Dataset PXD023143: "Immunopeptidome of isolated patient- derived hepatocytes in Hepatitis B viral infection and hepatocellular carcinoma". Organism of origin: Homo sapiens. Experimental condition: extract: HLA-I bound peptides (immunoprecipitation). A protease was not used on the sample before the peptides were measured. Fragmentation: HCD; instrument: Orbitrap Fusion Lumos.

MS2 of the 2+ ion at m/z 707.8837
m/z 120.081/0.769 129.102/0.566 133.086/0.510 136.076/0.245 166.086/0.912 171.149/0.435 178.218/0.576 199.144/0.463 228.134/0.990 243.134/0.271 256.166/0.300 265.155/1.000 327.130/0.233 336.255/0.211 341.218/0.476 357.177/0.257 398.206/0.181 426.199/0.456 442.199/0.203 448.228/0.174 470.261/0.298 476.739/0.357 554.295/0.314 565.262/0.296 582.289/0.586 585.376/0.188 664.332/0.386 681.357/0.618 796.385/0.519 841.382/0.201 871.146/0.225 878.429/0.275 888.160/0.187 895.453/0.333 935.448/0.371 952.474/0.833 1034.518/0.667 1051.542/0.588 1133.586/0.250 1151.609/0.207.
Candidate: LNLEPDNVGVVVF - very high
Modified residues: none | Precursor error: +1.7 ppm | Bonds covered: 9 of 12 | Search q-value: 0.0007 | Protein: ATP synthase F(1) complex subunit alpha, mitochondrial (ATP5F1A, P25705) | Position in protein: 107-119
Fragment ions:
m/z 120.081/0.769 [F immonium] 129.102/0.566 [none] 133.086/0.510 [none] 136.076/0.245 [none] 166.086/0.912 [y1] 171.149/0.435 [internal VV-CO] 178.218/0.576 [none] 199.144/0.463 [internal VV] 228.134/0.990 [b2] 243.134/0.271 [internal LE] 256.166/0.300 [internal VGV] 265.155/1.000 [y2] 327.130/0.233 [internal PDN] 336.255/0.211 [none] 341.218/0.476 [b3] 357.177/0.257 [internal NLE] 398.206/0.181 [none] 426.199/0.456 [internal PDNV] 442.199/0.203 [none] 448.228/0.174 [none] 470.261/0.298 [b4] 476.739/0.357 [none] 554.295/0.314 [none] 565.262/0.296 [none] 582.289/0.586 [internal PDNVGV] 585.376/0.188 [none] 664.332/0.386 [b6-H2O] 681.357/0.618 [none] 796.385/0.519 [b7] 841.382/0.201 [none] 871.146/0.225 [none] 878.429/0.275 [b8-NH3] 888.160/0.187 [none] 895.453/0.333 [b8] 935.448/0.371 [b9-NH3] 952.474/0.833 [b9] 1034.518/0.667 [b10-NH3] 1051.542/0.588 [b10] 1133.586/0.250 [b11-NH3] 1151.609/0.207 [none].